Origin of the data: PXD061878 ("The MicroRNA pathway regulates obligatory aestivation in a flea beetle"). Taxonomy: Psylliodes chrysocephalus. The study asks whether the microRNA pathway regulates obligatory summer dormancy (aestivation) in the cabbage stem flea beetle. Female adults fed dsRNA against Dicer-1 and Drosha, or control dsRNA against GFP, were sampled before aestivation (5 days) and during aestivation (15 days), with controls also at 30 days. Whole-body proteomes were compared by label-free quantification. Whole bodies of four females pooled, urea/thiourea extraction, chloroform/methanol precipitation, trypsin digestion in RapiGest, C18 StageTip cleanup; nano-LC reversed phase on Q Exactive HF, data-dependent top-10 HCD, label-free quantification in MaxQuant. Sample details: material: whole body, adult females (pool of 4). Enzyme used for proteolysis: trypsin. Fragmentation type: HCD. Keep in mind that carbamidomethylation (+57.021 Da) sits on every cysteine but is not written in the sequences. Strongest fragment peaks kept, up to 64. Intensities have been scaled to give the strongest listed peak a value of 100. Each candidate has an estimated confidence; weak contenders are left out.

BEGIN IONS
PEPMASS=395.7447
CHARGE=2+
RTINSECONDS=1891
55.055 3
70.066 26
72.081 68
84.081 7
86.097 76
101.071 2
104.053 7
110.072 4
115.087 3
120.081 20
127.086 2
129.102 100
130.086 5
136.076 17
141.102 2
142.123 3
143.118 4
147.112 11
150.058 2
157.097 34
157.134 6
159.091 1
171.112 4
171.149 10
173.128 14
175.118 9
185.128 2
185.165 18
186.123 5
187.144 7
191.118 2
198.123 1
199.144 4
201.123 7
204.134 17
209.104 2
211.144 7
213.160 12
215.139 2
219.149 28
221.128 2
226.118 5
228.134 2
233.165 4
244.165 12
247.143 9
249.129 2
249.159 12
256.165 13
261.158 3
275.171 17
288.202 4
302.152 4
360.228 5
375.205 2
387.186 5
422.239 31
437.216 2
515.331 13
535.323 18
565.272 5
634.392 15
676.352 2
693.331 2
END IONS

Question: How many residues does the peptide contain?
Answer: Its length is 8 residues.

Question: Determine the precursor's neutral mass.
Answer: 789.475 Da. Working: subtract the proton mass 1.00728 from the m/z, then multiply by 2.

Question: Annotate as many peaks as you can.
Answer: 129.102 (a2) | 86.097 (imm L/I) | 72.081 (imm V) | 157.097 (b2) | 422.239 (y4) | 120.081 (imm F) | 185.165 (internal VL-CO) | 535.323 (y5) | 204.134 (y2) | 275.171 (y3) | 634.392 (y6) | 256.165 (b3) | 213.160 (internal VL) | 147.112 (y1) | 171.149 (internal VV-CO) | 84.081 (imm K-NH3) | 360.228 (internal VLF) | 130.086 (y1-NH3) | 186.123 (y2-H2O) | 199.144 (internal VV) | 233.165 (internal LF-CO) | 261.158 (internal LF)

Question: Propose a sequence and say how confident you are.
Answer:
#1 GVVLFAGK [confident]

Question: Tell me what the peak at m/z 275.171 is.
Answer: m/z 275.171 is identified as y3, representing the last 3 residues (AGK), charge 1+.

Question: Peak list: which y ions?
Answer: y1, y2, y3, y4, y5 and y6.

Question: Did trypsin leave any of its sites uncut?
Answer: No missed cleavages.